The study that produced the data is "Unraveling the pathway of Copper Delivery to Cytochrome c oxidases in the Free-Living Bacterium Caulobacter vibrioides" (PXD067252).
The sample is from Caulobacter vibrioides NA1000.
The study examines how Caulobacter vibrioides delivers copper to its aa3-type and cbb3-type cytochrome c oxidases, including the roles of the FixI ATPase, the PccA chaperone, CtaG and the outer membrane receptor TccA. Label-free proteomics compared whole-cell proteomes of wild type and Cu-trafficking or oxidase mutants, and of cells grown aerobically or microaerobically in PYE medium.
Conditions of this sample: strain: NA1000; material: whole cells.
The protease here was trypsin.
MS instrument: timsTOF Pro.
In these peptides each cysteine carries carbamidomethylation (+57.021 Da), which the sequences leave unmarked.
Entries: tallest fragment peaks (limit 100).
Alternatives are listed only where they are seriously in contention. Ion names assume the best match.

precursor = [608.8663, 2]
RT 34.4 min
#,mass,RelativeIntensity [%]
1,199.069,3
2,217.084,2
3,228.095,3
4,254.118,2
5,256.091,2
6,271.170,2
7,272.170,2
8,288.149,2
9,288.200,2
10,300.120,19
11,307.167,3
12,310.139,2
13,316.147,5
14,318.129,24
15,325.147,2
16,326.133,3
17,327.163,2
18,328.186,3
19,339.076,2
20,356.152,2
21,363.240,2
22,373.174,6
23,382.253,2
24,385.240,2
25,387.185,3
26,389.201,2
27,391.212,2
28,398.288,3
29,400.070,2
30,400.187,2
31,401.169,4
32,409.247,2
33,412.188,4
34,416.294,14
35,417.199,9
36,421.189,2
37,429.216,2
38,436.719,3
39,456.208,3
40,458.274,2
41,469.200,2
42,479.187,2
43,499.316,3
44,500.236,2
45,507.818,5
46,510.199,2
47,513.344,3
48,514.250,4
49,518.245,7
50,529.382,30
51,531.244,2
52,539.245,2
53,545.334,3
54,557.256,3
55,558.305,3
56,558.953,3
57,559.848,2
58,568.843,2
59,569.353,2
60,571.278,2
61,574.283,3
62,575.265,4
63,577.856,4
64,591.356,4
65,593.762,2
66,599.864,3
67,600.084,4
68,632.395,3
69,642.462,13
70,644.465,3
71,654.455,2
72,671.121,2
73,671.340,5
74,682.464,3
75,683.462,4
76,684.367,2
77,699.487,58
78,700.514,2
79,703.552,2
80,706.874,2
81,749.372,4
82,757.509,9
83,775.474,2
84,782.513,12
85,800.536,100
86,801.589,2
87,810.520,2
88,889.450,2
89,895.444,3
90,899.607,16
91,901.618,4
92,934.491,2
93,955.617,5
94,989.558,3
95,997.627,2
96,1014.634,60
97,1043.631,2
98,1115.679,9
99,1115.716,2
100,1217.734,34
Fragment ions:
y_2 +LR 288.200
y_3 +K 416.294
y_4 +I 529.382
y_5 +I 642.462
y_6 +G 699.487
y_7 +T 800.536
y_8 +V 899.607
y_9 +D 1014.634
y_9(2+) 507.818
y_10 +T 1115.679
b_3 +TTD 318.129
b_4 +V 417.199
b_5 +T 518.245
b_6 +G 575.265
y_3-H2O 398.288
y_6-NH3 682.464
y_7-H2O 782.513
b_3-H2O 300.120
b_5-H2O 500.236
b_6-H2O 557.256
a_4 389.201
precursor-H2O(2+) 599.864
int. TD-H2O 199.069
int. TD 217.084
int. DVTG 373.174
Candidate sequences:
#1 TTDVTGIIKLR [0.99]
Monoisotopic mass: 1215.7187 Da
Share of listed intensity explained: 64%
Bonds covered: 9 of 10
Species: Caulobacter vibrioides
Order not fixed by the main ion series: L10-R11